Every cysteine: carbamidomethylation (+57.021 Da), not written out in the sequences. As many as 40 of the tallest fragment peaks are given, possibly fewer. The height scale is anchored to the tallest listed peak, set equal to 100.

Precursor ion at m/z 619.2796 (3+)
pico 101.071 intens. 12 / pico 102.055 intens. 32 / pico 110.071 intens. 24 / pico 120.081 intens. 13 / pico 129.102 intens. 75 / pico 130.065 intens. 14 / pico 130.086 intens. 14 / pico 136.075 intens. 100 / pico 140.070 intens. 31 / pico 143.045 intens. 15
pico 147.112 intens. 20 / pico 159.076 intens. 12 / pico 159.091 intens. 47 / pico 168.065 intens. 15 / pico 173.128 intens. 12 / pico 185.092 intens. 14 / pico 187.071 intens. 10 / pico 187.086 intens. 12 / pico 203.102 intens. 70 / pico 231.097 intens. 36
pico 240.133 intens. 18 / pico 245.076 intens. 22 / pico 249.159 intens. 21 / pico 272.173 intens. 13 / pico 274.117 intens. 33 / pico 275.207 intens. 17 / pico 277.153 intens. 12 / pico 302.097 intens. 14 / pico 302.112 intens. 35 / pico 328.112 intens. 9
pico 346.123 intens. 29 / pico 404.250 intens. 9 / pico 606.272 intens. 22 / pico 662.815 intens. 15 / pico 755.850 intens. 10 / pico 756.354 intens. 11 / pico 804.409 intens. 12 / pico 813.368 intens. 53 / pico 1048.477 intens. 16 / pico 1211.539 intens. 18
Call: TEDWLYDEGEDVEKK
Probability correct: 0.99
PTMs: none
Chemical formula: C81H118N18O32
Calculated monoisotopic mass: 1854.8160 Da
Error: +0.5 ppm
Share of listed intensity explained: 80%
Cleavages seen: 9 of 14
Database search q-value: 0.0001
Protein's organism: Brugia malayi
Order taken from the database: T1-E2, D7-E8, G9-V12
Peak assignments: 136.075 Imm-Y, 129.102 y1-H2O+, 203.102 a2+, 813.368 y13++, 159.091 Imm-W, 231.097 b2+, 302.112 int(DW), 274.117 int(DW-CO), 102.055 Imm-E, 346.123 b3+, 606.272 y10++, 245.076 int(ED), 249.159 int(LY-CO), 147.112 y1+, 1211.539 y10+, 275.207 y2+, 1048.477 y9+, 662.815 y11++, 130.086 y1-NH3+, 302.097 int(DEG), 804.409 y7+, 159.076 int(EG-CO), 277.153 int(LY), 756.354 y12++ M+1, 187.071 int(EG), 755.850 y12++, 404.250 y3+, 328.112 b3-H2O+

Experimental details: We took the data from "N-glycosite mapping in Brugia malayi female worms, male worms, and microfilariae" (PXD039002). Derived from Brugia malayi. Sample details: material: whole worms; time: adult male; treatment: PNGase F deglycosylation in 18O water; extract: total tryptic peptides (no enrichment). Proteins were subjected to digestion with trypsin. Acquisition instrument: Q Exactive.